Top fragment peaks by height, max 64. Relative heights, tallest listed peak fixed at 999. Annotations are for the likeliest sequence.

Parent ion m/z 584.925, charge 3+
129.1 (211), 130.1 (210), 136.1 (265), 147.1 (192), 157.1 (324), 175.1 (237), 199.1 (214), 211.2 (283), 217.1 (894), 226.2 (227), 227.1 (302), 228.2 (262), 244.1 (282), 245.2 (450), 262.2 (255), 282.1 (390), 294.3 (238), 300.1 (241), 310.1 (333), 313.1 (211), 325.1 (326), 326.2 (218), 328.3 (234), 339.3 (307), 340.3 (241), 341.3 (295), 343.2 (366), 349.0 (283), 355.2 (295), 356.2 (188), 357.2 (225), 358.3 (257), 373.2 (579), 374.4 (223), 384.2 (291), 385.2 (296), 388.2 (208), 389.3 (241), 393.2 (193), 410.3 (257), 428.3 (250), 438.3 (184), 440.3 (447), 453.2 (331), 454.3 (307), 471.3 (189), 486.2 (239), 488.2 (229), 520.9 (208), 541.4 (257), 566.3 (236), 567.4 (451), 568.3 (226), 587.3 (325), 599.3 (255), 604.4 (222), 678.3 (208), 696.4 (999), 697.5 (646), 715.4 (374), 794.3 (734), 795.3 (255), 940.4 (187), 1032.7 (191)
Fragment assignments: 147.1 (y(1)) | 211.2 (b(2)-NH3) | 226.2 (y(2)-H2O) | 244.1 (y(2)) | 343.2 (b(3)) | 393.2 (y(3)-H2O) | 428.3 (y(4)-H3PO4) | 440.3 (b(4)) | 471.3 (y(8)^2 or b(8)-H2O^2) | 587.3 (b(5)) | 599.3 (y(6)-H3PO4) | 715.4 (b(6)) | 794.3 (y(7)) | 795.3 (y(7) isotope)
Best hit: LNDPFQPFPGNDS[Phospho]PK
How sure: 0.99
Modifications: phosphorylation on S13
Formula: C76H110N19O27P
Explained intensity: 22%
Cleavages seen: 7 of 14
Protein's organism: Mus musculus
Precursor neutral mass: 1751.753 Da

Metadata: The sample material stems from Mus musculus. Data were collected on Orbitrap Fusion Lumos. MS2 resolution: low (0.5 m/z tolerance).